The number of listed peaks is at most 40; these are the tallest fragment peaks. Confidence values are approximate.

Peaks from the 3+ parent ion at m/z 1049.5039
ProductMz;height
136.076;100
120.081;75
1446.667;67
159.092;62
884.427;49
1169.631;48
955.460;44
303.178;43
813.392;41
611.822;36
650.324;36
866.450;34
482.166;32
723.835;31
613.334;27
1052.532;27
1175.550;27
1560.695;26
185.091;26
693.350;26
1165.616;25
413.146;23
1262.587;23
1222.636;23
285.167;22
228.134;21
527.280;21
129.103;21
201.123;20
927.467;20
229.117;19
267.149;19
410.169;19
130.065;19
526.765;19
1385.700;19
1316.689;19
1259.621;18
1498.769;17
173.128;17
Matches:
* QRPGQGLEWIGYINPSTGYTDYNQNFK [very likely, 90%]
Formula: C142H204N38O44
Precursor mass error: +0.2 ppm
Matched intensity: 50%
Cleavages seen: 9 of 26
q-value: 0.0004
Protein: BerH2-scFv-hpRNase (B0AZK4)
Residues: 59-85
Residues whose order the peaks leave open: Q1-R2, P3-E8, N14-D21, N23-K27
Assigned peaks:
650.32	y(5)
813.39	y(6)
285.17	b(2)
866.45	b(8)
1052.53	b(9)
526.77	b(9)++
1165.62	b(10)
1222.64	b(11)
611.82	b(11)++
1385.70	b(12)
693.35	b(12)++
1498.77	b(13)
129.10	y(1)-H2O
185.09	internal-PS
228.13	internal-IN
120.08	immonium F
136.08	immonium Y
159.09	immonium W

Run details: Species sampled: Drosophila melanogaster. Enzyme used for proteolysis: trypsin. For these measurements the instrument was Q Exactive and fragmentation was done by HCD.